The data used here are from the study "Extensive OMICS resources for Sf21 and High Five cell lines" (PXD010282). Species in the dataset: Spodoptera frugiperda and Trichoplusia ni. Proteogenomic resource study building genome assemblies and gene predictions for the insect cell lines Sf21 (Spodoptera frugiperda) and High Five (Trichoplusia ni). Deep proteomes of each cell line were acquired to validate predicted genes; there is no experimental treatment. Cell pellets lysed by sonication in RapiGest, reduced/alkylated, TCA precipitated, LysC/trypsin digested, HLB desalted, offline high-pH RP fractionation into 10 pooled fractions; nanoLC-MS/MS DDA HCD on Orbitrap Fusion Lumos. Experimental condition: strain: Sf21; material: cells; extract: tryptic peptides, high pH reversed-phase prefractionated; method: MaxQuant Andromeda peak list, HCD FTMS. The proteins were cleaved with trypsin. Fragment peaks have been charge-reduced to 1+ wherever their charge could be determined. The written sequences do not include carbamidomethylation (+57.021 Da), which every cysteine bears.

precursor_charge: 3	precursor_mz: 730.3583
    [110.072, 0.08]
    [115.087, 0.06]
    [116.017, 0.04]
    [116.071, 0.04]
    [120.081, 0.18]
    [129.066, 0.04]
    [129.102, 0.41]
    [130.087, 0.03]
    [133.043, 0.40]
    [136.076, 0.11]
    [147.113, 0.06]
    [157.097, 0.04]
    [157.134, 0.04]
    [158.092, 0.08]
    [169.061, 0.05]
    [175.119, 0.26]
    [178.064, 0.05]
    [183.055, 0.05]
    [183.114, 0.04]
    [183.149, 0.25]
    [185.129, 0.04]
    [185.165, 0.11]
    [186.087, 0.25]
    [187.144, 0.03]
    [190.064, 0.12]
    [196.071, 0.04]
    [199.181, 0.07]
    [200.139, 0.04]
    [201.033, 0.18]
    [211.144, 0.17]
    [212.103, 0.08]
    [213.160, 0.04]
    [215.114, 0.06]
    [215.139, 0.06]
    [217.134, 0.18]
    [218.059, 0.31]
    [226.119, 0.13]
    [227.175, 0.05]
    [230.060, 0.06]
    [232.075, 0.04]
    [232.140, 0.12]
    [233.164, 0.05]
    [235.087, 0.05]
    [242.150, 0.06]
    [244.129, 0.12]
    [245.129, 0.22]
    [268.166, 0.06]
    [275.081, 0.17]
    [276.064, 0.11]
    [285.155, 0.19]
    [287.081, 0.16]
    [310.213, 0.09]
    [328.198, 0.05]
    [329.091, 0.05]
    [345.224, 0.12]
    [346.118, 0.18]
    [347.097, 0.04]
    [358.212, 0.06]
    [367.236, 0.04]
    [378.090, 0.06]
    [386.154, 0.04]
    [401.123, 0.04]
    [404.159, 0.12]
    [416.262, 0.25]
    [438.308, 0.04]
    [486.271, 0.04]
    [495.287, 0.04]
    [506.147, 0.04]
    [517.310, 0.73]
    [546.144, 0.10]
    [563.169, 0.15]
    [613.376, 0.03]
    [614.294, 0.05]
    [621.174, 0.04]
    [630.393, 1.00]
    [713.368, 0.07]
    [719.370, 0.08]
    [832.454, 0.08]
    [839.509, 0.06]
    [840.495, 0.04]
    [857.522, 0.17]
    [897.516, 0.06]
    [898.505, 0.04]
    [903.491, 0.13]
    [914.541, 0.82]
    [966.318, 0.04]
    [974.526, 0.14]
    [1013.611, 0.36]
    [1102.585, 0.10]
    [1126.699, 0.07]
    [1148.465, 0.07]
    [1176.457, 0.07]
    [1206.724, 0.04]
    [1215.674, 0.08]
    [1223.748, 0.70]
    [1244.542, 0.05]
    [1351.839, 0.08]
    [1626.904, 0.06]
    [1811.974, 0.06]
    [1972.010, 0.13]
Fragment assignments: y(1) +R (175.119), y(2) +G (232.140), y(3) +L (345.224), y(4) +A (416.262), y(5) +T (517.310), y(6) +I (630.393), y(8) +QV (857.522), y(9) +G (914.541), y(10) +V (1013.611), y(11) +I (1126.699), y(12) +P (1223.748), y(13) +K (1351.839), y(15) +CD (1626.904), y(17) +NA (1811.974), y(18) +C (1972.010), b(2) +GC (218.059), b(3) +C (378.090), b(5) +NA (563.169), b(8) +CDK (966.318), b(10) +PI (1176.457), y(1)-17 (158.092), y(2)-17 (215.114), y(3)-17 (328.198), y(8)-18 (839.509), y(8)-17 (840.495), y(9)-17 (897.516), y(12)-17 (1206.724), b(5)-17 (546.144), a(2) (190.064), a(10) (1148.465), internal VG-28 (129.102), internal VG (157.097), internal AL-28 (157.134), internal PI-28 (183.149), internal AL (185.129), internal IV-28 (185.165), internal NA (186.087), internal IT-28 (187.144), internal PI (211.144), internal IV (213.160), internal IT (215.139), internal AC (232.075), internal ALG (242.150), internal DK (244.129), internal CN (275.081), internal CD (276.064), internal VGQ (285.155), internal PIV (310.213), internal CNA (346.118), internal PIVG (367.236), internal CDK (404.159), internal KPIV (438.308), internal CCNA (506.147), imm(C(cam)) (133.043)
Sequence: GCCNACDKPIVGQVITALGR [secure]
Precursor error: -0.9 ppm
Backbone bonds with an ion: 15 of 19
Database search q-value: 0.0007
Order not fixed by the main ion series: G1-C2, N4-A5, C6-D7, Q13-V14